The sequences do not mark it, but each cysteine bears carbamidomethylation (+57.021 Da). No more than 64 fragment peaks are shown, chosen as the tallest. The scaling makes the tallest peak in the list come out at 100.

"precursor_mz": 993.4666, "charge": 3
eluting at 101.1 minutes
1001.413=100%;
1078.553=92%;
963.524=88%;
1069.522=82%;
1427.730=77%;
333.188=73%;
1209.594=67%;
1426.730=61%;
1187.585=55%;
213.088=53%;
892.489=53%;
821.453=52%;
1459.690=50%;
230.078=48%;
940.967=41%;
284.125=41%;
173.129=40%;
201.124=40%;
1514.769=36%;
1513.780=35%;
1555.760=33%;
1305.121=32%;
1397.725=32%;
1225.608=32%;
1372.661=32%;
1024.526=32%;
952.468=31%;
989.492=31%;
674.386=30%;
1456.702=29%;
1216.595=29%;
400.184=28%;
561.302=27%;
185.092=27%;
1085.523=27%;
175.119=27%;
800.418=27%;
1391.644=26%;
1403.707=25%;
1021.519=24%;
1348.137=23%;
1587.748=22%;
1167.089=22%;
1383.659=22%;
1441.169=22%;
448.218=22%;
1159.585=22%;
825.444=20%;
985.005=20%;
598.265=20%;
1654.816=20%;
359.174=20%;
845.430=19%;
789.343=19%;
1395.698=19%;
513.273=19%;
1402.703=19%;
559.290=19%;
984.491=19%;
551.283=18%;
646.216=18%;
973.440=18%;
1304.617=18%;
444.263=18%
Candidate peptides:
  PDASCDQARPPPVQSYMDAAFLLDASR, 99%
Modified residues: only the fixed ones
Molecular formula: C127H196N36O43S2
Calculated mass: 2977.3698 Da
Explained intensity: 50%
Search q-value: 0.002
Source protein: Collagen alpha-6(VI) chain (COL6A6, A6NMZ7)
Measured neutral mass: 2977.378 Da
Peaks accounted for:
1001.413=100% (b9);
1078.553=92% (y10);
963.524=88% (y9);
1069.522=82% (n/a);
1427.730=77% (n/a);
333.188=73% (y3);
1209.594=67% (y11);
1426.730=61% (n/a);
1187.585=55% (n/a);
213.088=53% (b2);
892.489=53% (y8);
821.453=52% (y7);
1459.690=50% (y13);
230.078=48% (n/a);
940.967=41% (y17^2);
284.125=41% (b3);
173.129=40% (n/a);
201.124=40% (n/a);
1514.769=36% (n/a);
1513.780=35% (n/a);
1555.760=33% (n/a);
1305.121=32% (y23^2 iso1);
1397.725=32% (n/a);
1225.608=32% (n/a);
1372.661=32% (y12);
1024.526=32% (n/a);
952.468=31% (n/a);
989.492=31% (y18^2);
674.386=30% (y6);
1456.702=29% (n/a);
1216.595=29% (n/a);
400.184=28% (n/a);
561.302=27% (y5);
185.092=27% (a2);
1085.523=27% (n/a);
175.119=27% (y1);
800.418=27% (n/a);
1391.644=26% (b13);
1403.707=25% (n/a);
1021.519=24% (n/a);
1348.137=23% (y24^2);
1587.748=22% (y14);
1167.089=22% (y21^2);
1383.659=22% (y25^2);
1441.169=22% (y26^2);
448.218=22% (y4);
1159.585=22% (n/a);
825.444=20% (n/a);
985.005=20% (n/a);
598.265=20% (b11^2);
1654.816=20% (n/a);
359.174=20% (n/a);
845.430=19% (n/a);
789.343=19% (n/a);
1395.698=19% (n/a);
513.273=19% (n/a);
1402.703=19% (n/a);
559.290=19% (n/a);
984.491=19% (n/a);
551.283=18% (n/a);
646.216=18% (b6);
973.440=18% (n/a);
1304.617=18% (y23^2);
444.263=18% (n/a)

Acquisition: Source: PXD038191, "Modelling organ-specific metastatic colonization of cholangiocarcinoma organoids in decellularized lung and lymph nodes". Derived from Homo sapiens. Sample conditions: material: decellularized lung tissue. The enzyme used for digestion was trypsin. How were the spectra acquired? On Orbitrap Fusion Lumos, using HCD.